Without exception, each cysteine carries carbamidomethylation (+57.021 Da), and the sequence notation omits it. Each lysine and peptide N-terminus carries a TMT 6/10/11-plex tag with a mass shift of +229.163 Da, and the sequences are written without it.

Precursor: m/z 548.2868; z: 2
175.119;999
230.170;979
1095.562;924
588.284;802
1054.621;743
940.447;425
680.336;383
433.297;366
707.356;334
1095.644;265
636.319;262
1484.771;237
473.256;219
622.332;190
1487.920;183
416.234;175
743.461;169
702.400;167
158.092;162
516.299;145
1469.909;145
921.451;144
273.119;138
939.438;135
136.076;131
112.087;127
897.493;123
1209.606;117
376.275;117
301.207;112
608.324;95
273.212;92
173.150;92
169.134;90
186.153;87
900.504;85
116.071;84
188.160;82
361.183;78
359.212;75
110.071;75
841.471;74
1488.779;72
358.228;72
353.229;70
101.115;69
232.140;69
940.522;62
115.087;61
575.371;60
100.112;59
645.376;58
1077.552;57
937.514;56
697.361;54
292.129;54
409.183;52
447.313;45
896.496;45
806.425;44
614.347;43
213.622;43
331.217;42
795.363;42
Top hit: ADGYAVDR
ID confidence: confident, 99%
PTMs: only the fixed ones
Theoretical neutral mass: 1094.5559 Da
Mass error: +2.8 ppm
Source protein: Heterogeneous nuclear ribonucleoprotein L (HNRNPL, P14866)
Position in protein: 427-434
Neutral mass: 1094.559 Da
Order not fixed by the main ion series: none
Explained peaks: y1+ (175.119), cleaved tag (230.170), parent+ (1095.562), y6+ (680.336), b5+ (707.356), b4+ (636.319), b3+ (473.256), b2+ (416.234), y1-NH3+ (158.092), b7+ (921.451), y2-NH3+ (273.119), immonium Y (136.076), immonium R-NH3 (112.087), b1+ (301.207), a4+ (608.324), a1+ (273.212), internal GYA (292.129), b6+ (806.425), y7+ (795.363)

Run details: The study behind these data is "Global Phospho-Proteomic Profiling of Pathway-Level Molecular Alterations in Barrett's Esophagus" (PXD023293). Organism(s): Homo sapiens. Experimental condition: material: esophageal biopsy; multiplexed: Barrett's esophagus, paired adjacent normal and non-Barrett's control biopsies. Protease for the digest: trypsin. For these measurements the instrument was Q Exactive HF-X. Where isotope peaks gave a fragment's charge, it was converted to its singly charged m/z.